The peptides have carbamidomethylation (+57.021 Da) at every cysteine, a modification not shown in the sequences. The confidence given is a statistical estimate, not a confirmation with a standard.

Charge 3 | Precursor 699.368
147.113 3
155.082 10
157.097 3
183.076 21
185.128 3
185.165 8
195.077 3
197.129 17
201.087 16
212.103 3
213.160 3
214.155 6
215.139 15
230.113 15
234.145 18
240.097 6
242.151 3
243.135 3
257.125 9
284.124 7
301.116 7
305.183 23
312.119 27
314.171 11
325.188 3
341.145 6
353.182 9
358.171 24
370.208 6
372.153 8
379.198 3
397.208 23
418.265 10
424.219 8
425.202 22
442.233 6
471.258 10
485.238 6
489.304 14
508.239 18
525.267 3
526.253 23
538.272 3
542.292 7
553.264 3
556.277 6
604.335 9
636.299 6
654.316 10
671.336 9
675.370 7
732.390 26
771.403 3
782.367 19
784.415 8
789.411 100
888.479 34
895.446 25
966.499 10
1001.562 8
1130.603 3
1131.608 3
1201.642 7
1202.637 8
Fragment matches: 147.113 [y1+ +K]; 234.145 [y2+ +S]; 305.183 [y3+ +A]; 418.265 [y4+ +L]; 489.304 [y5+ +A]; 604.335 [y6+ +D]; 675.370 [y7+ +A]; 732.390 [y8+ +G]; 789.411 [y9+ +G]; 888.479 [y10+ +V]; 1001.562 [y11+ +I]; 1130.603 [y12+ +E]; 1201.642 [y13+ +A]; 183.076 [b2+ +[Gln->pyro-Glu]-QA]; 312.119 [b3+ +E]; 425.202 [b4+ +I]; 526.253 [b5+ +T]; 654.316 [b6+ +Q]; 782.367 [b7+ +Q]; 895.446 [b8+ +I]; 966.499 [b9+ +A]; 771.403 [y9-H2O+]; 508.239 [b5-H2O+]; 636.299 [b6-H2O+]; 155.082 [a2+]; 284.124 [a3+]; 397.208 [a4+]; 157.097 [internal-VG]; 185.128 [internal-IA]; 185.165 [internal-IV-CO]; 197.129 [internal-IT-H2O]; 201.087 [internal-AE]; 212.103 [internal-TQ-H2O]; 213.160 [internal-IV]; 214.155 [internal-QI-CO]; 215.139 [internal-IT]; 230.113 [internal-TQ]; 242.151 [internal-QI]; 243.135 [internal-EI]; 257.125 [internal-QQ]; 301.116 [internal-GGAD]; 314.171 [internal-AEI]; 358.171 [internal-TQQ]; 370.208 [internal-QQI]; 442.233 [internal-QIAE]; 471.258 [internal-ITQQ]; 1131.608 [y12+ isotope]; 1202.637 [y13+ isotope]
Interpretation: [Gln->pyro-Glu]-QAEITQQIAEIVGGADALASK, 0.99
Mods: cyclisation to pyroglutamate on the N-terminus; Bonds covered: 19 of 20; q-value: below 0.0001; Measured neutral mass: 2095.082 Da; Order not fixed by the main ion series: Q1-A2

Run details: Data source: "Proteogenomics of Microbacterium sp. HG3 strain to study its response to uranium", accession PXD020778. Species of origin: Microbacterium sp. The sample: strain: HG3. Protein cleavage by trypsin. Run on Q Exactive HF.